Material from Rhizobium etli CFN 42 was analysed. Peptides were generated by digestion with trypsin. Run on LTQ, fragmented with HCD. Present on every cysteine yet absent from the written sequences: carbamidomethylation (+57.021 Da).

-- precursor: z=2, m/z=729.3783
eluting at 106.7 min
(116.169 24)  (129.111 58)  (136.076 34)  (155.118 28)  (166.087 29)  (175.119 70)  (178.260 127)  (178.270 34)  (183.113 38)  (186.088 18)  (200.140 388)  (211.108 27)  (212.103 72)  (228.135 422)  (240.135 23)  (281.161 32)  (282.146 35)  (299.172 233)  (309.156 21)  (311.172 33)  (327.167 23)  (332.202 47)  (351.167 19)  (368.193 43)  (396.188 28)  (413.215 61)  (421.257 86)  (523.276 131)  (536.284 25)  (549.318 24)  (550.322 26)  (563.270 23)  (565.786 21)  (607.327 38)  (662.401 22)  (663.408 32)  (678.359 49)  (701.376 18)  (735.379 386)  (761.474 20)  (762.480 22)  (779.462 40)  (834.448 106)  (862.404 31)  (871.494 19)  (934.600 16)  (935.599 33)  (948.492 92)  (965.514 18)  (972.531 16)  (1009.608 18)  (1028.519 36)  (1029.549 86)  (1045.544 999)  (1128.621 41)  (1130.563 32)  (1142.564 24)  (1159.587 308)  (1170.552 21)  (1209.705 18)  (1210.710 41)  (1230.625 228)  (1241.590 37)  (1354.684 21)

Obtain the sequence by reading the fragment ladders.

The precursor's neutral mass is 1456.742 Da, given m/z 729.3783 and charge 2+.

The y ladder begins at 19.018 (water plus a proton) and is read from the C-terminus:
y1 175.119: +156.101 = R
y3 421.257: +246.138 = possibly F + V
y4 536.284: +115.027 = D
y5 607.327: +71.043 = A
y6 678.359: +71.032 = A
y7 735.379: +57.020 = G
y8 834.448: +99.069 = V
y9 948.492: +114.044 = N
y10 1045.544: +97.052 = P
y11 1159.587: +114.043 = N
y12 1230.625: +71.038 = A
Gap from the last y ion to MH+: 227.12 = possibly A + R, or L/I + N, or Q + V

b series | from N-terminus | start H+ (1.007):
b2 228.135: +227.128 = possibly A + R, or L/I + N, or Q + V
b3 299.172: +71.037 = A
b4 413.215: +114.043 = N

Together the steps give [227.128 Da]ANPNVGAAD[246.138 Da]R, with each open stretch written as its mass.

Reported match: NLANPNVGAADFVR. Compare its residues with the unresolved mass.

227.128 Da is NL, whose residues add up to 227.127.
246.138 Da is FV, whose residues add up to 246.137.
The peptide's calculated mass is 1456.742 Da.

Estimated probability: 99%
Labelled peaks:
| m/z | ion |
|---|---|
| 175.12 | y1 |
| 186.09 | internal-AN |
| 200.14 | a2 |
| 211.11 | b2-NH3 |
| 212.10 | internal-NP |
| 228.14 | b2 |
| 281.16 | b3-H2O |
| 282.15 | b3-NH3 |
| 299.17 | b3 |
| 311.17 | internal-PNV |
| 368.19 | y7 2+ |
| 396.19 | b4-NH3 |
| 413.22 | b4 |
| 421.26 | y3 |
| 523.28 | y10 2+ |
| 536.28 | y4 |
| 607.33 | y5 |
| 678.36 | y6 |
| 735.38 | y7 |
| 834.45 | y8 |
| 948.49 | y9 |
| 1028.52 | y10-NH3 |
| 1045.54 | y10 |
| 1142.56 | y11-NH3 |
| 1159.59 | y11 |
| 1230.63 | y12 |